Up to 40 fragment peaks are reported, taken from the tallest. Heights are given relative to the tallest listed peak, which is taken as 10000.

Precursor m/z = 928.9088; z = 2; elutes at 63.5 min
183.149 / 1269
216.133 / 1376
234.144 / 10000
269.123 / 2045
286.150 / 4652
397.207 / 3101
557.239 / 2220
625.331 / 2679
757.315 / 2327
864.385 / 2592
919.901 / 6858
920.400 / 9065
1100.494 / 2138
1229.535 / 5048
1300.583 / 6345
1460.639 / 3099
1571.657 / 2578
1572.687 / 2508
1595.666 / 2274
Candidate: ERPIEIC[Carbamidomethyl]SDEAC[Carbamidomethyl]YSK
Certainty: 99%
PTMs: carbamidomethylation on C7 and carbamidomethylation on C12; Chemical formula: C76H121N21O29S2; Monoisotopic mass: 1855.8080 Da; Cleavages seen: 8 of 14; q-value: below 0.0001; From protein: Peptidoglycan-associated lipoprotein (pal, Q5LNU5); Location: 153-167; Species: Ruegeria pomeroyi; Neutral mass: 1855.803 Da; Order not shown by the fragments: P3-E5, I6-D9, S14-K15
Annotated peaks:
ion	m/z
y2	234.144
y3	397.207
y4	557.239
y6	757.315
y13	1571.657
y14++	864.385
b2	286.150
b5	625.331
b9	1100.494
b10	1229.535
b11	1300.583
y2-H2O	216.133
b2-NH3	269.123
parent-H2O++	919.901
parent-NH3++	920.400

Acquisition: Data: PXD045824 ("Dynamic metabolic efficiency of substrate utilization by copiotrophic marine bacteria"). The study covers Alteromonas macleodii and Ruegeria pomeroyi DSS-3. Proteolysis: trypsin. Mass spectrometer: Orbitrap Fusion.